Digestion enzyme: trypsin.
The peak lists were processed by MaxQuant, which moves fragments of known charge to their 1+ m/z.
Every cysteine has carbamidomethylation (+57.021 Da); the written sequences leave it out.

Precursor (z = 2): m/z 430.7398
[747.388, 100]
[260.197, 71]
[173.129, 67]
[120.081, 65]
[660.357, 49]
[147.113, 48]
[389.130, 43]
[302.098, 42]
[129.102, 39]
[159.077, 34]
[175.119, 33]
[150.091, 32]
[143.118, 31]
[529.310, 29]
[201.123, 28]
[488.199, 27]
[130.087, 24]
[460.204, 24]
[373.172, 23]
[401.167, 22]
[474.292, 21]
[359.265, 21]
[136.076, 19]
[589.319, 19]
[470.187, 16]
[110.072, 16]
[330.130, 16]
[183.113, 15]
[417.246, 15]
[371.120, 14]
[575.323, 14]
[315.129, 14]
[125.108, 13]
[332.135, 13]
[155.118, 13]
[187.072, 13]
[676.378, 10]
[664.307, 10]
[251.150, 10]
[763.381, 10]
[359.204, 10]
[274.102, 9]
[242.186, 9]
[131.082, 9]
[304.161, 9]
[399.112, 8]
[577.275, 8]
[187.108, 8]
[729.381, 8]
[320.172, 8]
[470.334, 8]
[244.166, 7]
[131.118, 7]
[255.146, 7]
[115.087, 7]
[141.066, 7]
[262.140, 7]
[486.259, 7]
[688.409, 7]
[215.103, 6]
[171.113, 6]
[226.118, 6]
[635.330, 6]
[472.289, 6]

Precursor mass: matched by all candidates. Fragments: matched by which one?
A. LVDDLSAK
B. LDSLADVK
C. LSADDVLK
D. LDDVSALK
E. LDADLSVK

LSADDVLK, candidate C.

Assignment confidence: near certain, 99%
Fragment annotation: y1-H2O (129.10), y1-NH3 (130.09), y1 (147.11), a2 (173.13), b2-H2O (183.11), b2 (201.12), y2-H2O (242.19), a3 (244.17), y2 (260.20), int SAD (274.10), int ADD (302.10), int DDV (330.13), y3 (359.27), int SADD (389.13), int ADDV (401.17), y4 (474.29), y5 (589.32), y6 (660.36), y7-H2O (729.38), y7 (747.39)